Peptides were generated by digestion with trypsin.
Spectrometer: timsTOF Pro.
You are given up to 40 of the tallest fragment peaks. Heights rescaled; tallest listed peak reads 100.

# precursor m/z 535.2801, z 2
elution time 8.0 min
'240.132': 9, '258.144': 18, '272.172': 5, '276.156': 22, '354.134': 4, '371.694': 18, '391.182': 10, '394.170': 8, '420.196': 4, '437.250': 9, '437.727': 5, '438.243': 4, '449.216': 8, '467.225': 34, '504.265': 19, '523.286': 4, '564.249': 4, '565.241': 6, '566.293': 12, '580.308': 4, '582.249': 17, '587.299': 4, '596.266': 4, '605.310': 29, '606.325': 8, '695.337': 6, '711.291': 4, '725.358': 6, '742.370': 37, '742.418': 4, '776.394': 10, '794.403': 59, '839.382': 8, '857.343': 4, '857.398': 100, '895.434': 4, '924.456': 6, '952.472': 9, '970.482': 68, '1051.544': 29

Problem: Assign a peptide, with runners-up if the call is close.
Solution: VIDHTLDEK
Confidence in the match: 0.99

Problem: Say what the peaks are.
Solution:
* 258.144 = y2-H2O
* 276.156 = y2
* 371.694 = y6(2+)
* 391.182 = y3
* 420.196 = y7-H2O(2+)
* 467.225 = int(IDHT)
* 504.265 = y4
* 566.293 = b5
* 587.299 = y5-H2O
* 605.310 = y5
* 742.370 = y6
* 776.394 = b7-H2O
* 794.403 = b7
* 839.382 = y7-H2O
* 857.398 = y7
* 952.472 = y8-H2O
* 970.482 = y8

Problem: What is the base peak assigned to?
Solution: Ion: y7. m/z: 857.398. Corresponds to the last 7 residues (DHTLDEK), charge 1+.

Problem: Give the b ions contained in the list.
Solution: b5 and b7.

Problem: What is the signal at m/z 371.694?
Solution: The signal at m/z 371.694 corresponds to y6(2+), namely the last 6 residues (HTLDEK), charge 2+.

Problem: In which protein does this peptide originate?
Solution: Succinate dehydrogenase [ubiquinone] flavoprotein subunit, mitochondrial (SDH1, Q00711), residues 620 to 628.